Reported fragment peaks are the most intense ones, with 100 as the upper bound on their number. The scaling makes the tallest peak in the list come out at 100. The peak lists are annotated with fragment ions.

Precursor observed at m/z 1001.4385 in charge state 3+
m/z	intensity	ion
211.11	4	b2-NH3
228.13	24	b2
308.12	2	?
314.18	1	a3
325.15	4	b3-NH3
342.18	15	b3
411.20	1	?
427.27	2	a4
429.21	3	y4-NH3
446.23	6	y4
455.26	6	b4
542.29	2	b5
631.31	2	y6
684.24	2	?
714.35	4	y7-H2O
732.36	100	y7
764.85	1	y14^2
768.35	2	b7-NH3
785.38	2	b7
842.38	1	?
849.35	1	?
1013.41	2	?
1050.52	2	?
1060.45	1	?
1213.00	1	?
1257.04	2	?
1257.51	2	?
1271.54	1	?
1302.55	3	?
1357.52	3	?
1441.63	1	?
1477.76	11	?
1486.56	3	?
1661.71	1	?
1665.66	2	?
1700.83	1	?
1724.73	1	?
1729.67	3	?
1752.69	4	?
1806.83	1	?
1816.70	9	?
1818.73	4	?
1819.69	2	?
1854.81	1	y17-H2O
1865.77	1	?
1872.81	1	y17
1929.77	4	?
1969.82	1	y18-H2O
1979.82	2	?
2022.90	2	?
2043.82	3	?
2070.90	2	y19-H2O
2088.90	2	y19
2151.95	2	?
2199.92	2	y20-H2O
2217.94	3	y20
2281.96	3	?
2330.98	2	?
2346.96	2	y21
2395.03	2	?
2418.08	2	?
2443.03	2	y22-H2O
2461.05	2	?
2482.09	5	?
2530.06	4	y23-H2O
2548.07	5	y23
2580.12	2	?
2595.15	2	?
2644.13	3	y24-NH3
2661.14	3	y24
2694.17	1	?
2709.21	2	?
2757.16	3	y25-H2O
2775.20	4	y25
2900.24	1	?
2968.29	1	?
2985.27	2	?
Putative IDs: {"NLNLSNEETDQSEIRMSGTC[Trioxidation]TGQPSSR": "very low, 35%"}
Measured neutral mass: 3001.294 Da

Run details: In terms of species, the sample is from Homo sapiens. Protease: trypsin. For these measurements the instrument was Q Exactive and fragmentation was done by HCD.